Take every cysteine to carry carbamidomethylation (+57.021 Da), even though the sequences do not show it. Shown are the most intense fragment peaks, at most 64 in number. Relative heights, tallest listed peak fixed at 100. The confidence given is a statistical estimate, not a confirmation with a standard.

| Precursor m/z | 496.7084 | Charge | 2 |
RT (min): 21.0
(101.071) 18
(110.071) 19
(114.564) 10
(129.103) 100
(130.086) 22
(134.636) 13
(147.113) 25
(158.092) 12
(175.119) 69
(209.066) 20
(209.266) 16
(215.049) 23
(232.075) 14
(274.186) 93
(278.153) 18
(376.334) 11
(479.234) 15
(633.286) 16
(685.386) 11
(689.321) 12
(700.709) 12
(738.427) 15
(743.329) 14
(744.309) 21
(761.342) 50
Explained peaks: y1 +R (175.119); y2 +V (274.186); y5 +EDD (633.286); y6 +Q (761.342); b2 +AC (232.075); y1-NH3 (158.092); y6-H2O (743.329); y6-NH3 (744.309); imm(Q) (101.071)
ID: ACQEDDVR
Confidence: 0.99
Formula: C37H61N13O17S
Explained intensity: 47%
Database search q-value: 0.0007
Taxon: Homo sapiens

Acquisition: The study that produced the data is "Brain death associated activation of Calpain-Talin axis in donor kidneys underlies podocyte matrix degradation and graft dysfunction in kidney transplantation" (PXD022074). This one is from Homo sapiens. Sample conditions: run type: fraction series; material: kidney cortex biopsy, pooled; fraction: gel slice 07. Enzyme: trypsin. Source instrument: Q Exactive HF.